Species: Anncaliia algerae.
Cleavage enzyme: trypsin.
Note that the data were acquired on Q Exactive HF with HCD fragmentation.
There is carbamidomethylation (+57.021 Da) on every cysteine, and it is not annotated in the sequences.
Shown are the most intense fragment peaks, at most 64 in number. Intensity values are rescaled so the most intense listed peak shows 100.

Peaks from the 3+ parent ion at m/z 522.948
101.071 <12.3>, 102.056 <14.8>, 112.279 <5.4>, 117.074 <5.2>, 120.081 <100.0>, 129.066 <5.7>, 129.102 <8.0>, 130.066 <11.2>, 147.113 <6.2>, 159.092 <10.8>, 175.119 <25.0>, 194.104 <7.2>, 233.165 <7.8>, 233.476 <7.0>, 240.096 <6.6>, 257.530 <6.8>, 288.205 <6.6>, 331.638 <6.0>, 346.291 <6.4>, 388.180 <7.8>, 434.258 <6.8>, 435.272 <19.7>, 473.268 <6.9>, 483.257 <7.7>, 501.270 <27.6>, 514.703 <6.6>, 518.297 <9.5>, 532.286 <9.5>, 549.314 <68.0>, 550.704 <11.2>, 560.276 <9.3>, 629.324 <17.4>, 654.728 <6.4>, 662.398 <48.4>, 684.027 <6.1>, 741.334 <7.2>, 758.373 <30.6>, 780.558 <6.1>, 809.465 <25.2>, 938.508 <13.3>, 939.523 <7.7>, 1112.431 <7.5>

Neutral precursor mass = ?
The neutral mass is 1565.822 Da, from (m/z − 1.00728) × 3.

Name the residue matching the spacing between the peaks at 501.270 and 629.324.
The match is glutamine (Q): gap 128.054, residue mass 128.059.

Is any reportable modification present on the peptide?
No, none to report.

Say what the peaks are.
y1 +R 175.119; y2 +L 288.205; y3 +F 435.272; y4 +N 549.314; y5 +L 662.398; y6 +F 809.465; y7 +E 938.508; b4 388.180; b5 +L 501.270; b6 +Q 629.324; b7 +E 758.373; y4-NH3 532.286; b5-H2O 483.257; b7-NH3 741.334; a5 473.268; Q immonium 101.071; E immonium 102.056; F immonium 120.081

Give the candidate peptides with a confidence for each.
KGDSLQEFLNFLR
Confidence in the match: 99%